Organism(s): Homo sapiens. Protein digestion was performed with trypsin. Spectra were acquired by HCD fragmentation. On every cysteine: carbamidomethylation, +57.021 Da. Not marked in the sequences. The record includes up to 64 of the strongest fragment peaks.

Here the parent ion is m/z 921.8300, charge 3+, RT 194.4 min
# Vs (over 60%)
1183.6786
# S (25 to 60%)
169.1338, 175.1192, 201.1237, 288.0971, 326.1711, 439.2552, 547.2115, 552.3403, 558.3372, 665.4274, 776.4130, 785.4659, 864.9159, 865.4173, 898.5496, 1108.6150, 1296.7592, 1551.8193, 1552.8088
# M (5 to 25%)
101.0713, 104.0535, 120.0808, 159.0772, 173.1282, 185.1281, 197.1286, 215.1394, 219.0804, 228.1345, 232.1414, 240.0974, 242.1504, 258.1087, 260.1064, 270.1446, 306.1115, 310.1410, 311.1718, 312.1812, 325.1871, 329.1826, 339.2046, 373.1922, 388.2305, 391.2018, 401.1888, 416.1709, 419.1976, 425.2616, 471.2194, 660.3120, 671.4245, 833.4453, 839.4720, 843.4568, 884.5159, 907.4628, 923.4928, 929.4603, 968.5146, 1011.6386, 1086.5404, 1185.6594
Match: MSSLQPVELLLPSALSEQTEALIHR isolated at M+1 0.90
Modified residues: none; Molecular formula: C121H204N32O39S; Calculated monoisotopic mass: 2761.4684 Da; Neutral mass: 2762.468 Da (M+1 peak); Residues whose order the peaks leave open: M1-S2, P6-L11, P12-Q18, T19-L22
Assignments:
mz,ion
101.07,immonium Q
104.05,immonium M
175.12,y1
219.08,b2
288.10,b3-H2O
306.11,b3
311.17,SLQ-H2O internal
312.18,y2
325.19,QPV internal
326.17,PVE internal
329.18,SLQ internal
339.20,LQP internal
391.20,a4
401.19,b4-H2O
419.20,b4
425.26,y3
439.26,PVEL internal
552.34,PVELL internal
665.43,PVELLL internal
776.41,y14^2+
839.47,y7
1108.62,y20^2+
1551.82,y14